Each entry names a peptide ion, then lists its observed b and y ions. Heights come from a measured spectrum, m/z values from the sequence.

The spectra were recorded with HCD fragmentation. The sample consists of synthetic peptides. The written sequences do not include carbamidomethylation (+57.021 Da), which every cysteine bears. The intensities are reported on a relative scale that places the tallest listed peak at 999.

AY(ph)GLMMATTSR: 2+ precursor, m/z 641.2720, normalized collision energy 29
175.119 90 y1
262.151 60 y2
315.074 400 b2
363.199 90 y3
372.096 579 b3
464.246 270 y4
485.180 370 b4
535.283 519 y5
616.220 120 b5
666.324 819 y6
747.261 50 b6
797.364 999 y7
818.298 20 b7
910.448 150 y8
967.470 779 y9
1210.500 60 y10

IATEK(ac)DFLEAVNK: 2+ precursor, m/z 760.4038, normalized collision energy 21
147.113 60 y1
185.128 140 b2
261.156 330 y2
286.176 80 b3
360.224 100 y3
415.219 40 b4
431.261 200 y4
553.298 60 y9^2
560.304 190 y5
585.324 100 b5
617.819 70 y10^2
668.343 999 y11^2
673.388 120 y6
700.351 70 b6
703.862 170 y12^2
820.456 110 y7
847.420 70 b7
935.483 360 y8
960.504 80 b8
1089.546 110 b9
1105.589 300 y9
1160.583 90 b10
1234.631 140 y10
1259.652 150 b11
1335.679 210 y11
1373.695 30 b12
1406.716 40 y12

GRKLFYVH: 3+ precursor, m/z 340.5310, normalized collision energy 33
156.077 999 y1
214.130 130 b2
228.158 40 b4^2
255.145 220 y2
283.142 100 y4^2
342.225 380 b3
418.208 110 y3
455.309 60 b4
565.277 50 y4
602.377 40 b5
765.441 10 b6

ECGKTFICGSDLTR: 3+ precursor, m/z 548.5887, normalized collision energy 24
175.119 30 y1
276.167 60 y2
290.081 70 b2
296.158 40 y5^2
324.669 40 y6^2
389.251 120 y3
404.685 579 y7^2
418.702 30 b7^2
461.227 110 y8^2
498.717 30 b8^2
504.278 200 y4
534.761 20 y9^2
585.285 20 y10^2
591.310 200 y5
648.331 999 y6
649.332 270 y11^2
677.843 559 y12^2
723.313 60 b6
757.858 80 y13^2
808.362 719 y7
836.397 50 b7
921.446 40 y8

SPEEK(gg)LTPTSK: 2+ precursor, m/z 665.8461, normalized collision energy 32
147.113 120 y1
185.092 220 b2
234.145 280 y2
314.135 200 b3
335.193 90 y3
432.245 999 y4
443.177 140 b4
444.761 20 y7^2
509.282 20 y8^2
533.293 440 y5
573.804 30 y9^2
622.330 729 y10^2
646.377 320 y6
685.315 150 b5
798.399 150 b6
888.515 260 y7
899.447 230 b7
996.500 20 b8
1017.557 330 y8
1097.547 40 b9
1146.600 270 y9
1184.579 20 b10

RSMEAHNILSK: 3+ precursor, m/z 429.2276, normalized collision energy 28
147.113 240 y1
234.145 160 y2
347.229 90 y3
356.211 160 y6^2
356.663 330 b6^2
375.181 60 b3
391.730 160 y7^2
413.685 999 b7^2
460.313 70 y4
470.227 519 b8^2
504.223 270 b4
526.769 110 b9^2
570.285 60 b10^2
574.356 230 y5
575.261 390 b5
711.415 50 y6
712.320 50 b6
782.452 20 y7
826.362 30 b7

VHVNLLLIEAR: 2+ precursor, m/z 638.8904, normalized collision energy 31
175.119 70 y1
237.135 939 b2
246.156 150 y2
336.203 260 b3
375.199 40 y3
450.246 60 b4
488.283 80 y4
563.330 80 b5
589.356 490 y10^2
601.367 140 y5
676.414 50 b6
714.451 250 y6
789.498 40 b7
827.535 130 y7
941.578 789 y8
1040.646 999 y9

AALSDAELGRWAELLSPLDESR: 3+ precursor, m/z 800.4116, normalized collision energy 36
143.081 250 b2
175.119 410 y1
256.166 90 b3
262.151 230 y2
343.198 80 b4
358.682 190 y6^2
391.194 500 y3
506.221 70 y4
585.799 60 b11^2
716.357 869 y6
803.389 999 y7
814.923 280 y14^2
842.439 120 b16^2
871.465 440 y15^2
916.473 330 y8
935.987 290 y16^2
971.505 649 y17^2
984.511 120 b10
1029.019 430 y18^2
1029.557 480 y9
1072.535 579 y19^2
1129.077 80 y20^2
1158.600 90 y10
1229.637 120 y11
1370.670 340 b13
1483.754 70 b14

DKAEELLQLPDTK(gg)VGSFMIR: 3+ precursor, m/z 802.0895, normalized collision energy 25
175.119 60 y1
244.129 120 b2
315.166 50 b3
419.243 40 y3
444.209 70 b4
566.312 40 y4
576.813 190 y9^2
682.853 999 y11^2
686.336 140 b6
710.365 559 y6
739.395 270 y12^2
798.417 130 b13^2
799.420 200 b7
803.424 130 y13^2
809.434 430 y7
847.952 120 b14^2
859.967 150 y14^2
916.509 70 y15^2
927.478 320 b8
981.030 110 y16^2
1040.562 589 b9
1045.551 120 y17^2
1081.070 380 y18^2
1252.642 100 b11
1364.699 310 y11
1477.783 60 y12

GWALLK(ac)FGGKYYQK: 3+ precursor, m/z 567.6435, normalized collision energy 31
147.113 120 y1
244.108 909 b2
275.171 60 y2
315.145 280 b3
428.229 20 b4
438.235 80 y3
495.756 90 y8^2
580.809 569 y9^2
601.298 100 y4
637.351 669 y10^2
693.893 400 y11^2
729.411 999 y12^2
786.414 90 y6
843.436 450 y7
990.504 779 y8
1160.610 230 y9
1273.694 70 y10

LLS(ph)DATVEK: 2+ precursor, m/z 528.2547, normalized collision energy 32
147.113 490 y1
227.175 569 b2
276.155 470 y2
375.224 370 y3
394.174 60 b3
471.713 130 y8^2
476.271 350 y4
547.309 519 y5
662.336 350 y6
829.334 999 y7
942.418 60 y8

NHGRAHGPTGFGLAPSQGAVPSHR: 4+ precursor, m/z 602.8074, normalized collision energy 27
175.119 30 y1
248.635 110 y4^2
252.109 20 b2
298.169 20 y5^2
362.198 30 y7^2
399.210 20 y3
426.228 40 y8^2
458.566 30 b14^3
493.239 10 b10^2
496.263 689 y4
518.270 270 y10^2
519.927 10 b16^3
553.789 30 y11^2
562.613 10 b17^3
566.773 30 b11^2
581.620 300 b18^3
595.284 160 b12^2
595.331 120 y5
605.300 30 b19^3
638.322 40 b20^3
638.841 20 y13^2
651.826 330 b13^2
666.368 70 y6
673.328 60 b6
687.345 999 b14^2
719.707 30 y22^3
723.390 300 y7
730.349 20 b7
779.387 80 b16^2
843.416 50 b17^2
851.448 50 y8
871.927 90 b18^2
907.446 180 b19^2
938.480 60 y9
956.980 40 b20^2
1035.533 50 y10

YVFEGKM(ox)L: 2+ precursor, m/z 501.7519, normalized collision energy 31
263.139 500 b2
279.137 217 y2
297.152 65 y5^2
370.686 43 y6^2
407.232 65 y3
410.207 22 b3
464.254 478 y4
593.296 239 y5
724.366 22 b6
740.365 999 y6
839.433 109 y7

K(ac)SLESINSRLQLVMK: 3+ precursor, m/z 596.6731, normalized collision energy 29
147.113 110 y1
258.145 210 b2
278.153 160 y2
371.229 80 b3
377.222 40 y3
490.306 30 y4
500.271 30 b4
529.285 10 b9^2
544.816 40 y9^2
601.358 70 y10^2
644.874 340 y11^2
649.857 110 b11^2
700.388 40 b6
706.399 60 b12^2
709.395 500 y12^2
755.933 10 b13^2
765.937 999 y13^2
809.453 939 y14^2
1088.625 20 y9